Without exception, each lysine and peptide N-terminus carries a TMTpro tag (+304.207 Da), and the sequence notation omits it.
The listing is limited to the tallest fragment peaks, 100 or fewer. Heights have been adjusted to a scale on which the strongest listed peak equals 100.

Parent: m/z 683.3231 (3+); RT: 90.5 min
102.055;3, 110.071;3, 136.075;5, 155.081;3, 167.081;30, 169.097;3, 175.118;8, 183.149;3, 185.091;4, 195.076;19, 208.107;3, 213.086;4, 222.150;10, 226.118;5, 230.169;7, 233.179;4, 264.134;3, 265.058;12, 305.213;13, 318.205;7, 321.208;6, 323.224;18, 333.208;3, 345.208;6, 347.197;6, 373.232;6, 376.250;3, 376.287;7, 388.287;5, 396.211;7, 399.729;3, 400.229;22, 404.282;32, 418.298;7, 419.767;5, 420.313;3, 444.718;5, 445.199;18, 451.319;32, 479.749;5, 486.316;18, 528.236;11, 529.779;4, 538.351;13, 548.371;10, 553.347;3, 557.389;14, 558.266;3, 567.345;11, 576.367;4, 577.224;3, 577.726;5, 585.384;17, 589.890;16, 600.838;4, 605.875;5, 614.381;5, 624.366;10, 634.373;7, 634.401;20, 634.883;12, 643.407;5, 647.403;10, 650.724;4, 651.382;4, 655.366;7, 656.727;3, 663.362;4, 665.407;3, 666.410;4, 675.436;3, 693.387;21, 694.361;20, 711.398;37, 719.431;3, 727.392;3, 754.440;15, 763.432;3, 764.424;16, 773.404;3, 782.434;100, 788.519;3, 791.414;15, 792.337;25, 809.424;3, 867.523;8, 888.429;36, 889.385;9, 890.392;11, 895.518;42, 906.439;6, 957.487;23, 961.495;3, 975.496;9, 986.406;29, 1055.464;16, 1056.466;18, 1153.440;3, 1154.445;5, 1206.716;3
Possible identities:
* VYGSAIPS[Phospho]PPQS[Phospho]PQR: 99%
Calculated monoisotopic mass: 2046.9502 Da | Error: -1.3 ppm | Intensity explained: 47% | Cleavages seen: 10 of 14 | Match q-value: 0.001 | Neutral mass: 2046.947 Da | Residues the ladder does not order: P7-S8, P10-S12, P13-Q14
What each peak is:
175.118 y1
400.229 y3
792.337 y6
889.385 y7
445.199 y7 2+
1153.440 y9
577.224 y9 2+
404.282 b1
567.345 b2
624.366 b3
711.398 b4
782.434 b5
895.518 b6
694.361 y6-H3PO4
791.414 y7-H3PO4
396.211 y7-H3PO4 2+
1055.464 y9-H3PO4
528.236 y9-H3PO4 2+
693.387 b4-H2O
764.424 b5-H2O
376.287 a1
754.440 a5
867.523 a6
226.118 int(PQ)
265.058 int(PS[Phospho])
136.075 immonium Y
305.213 tag ion
1056.466 y9-H3PO4 13C

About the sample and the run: Recorded for this sample: fraction: 1. The enzyme used for digestion was trypsin. Peptide fragmentation: HCD.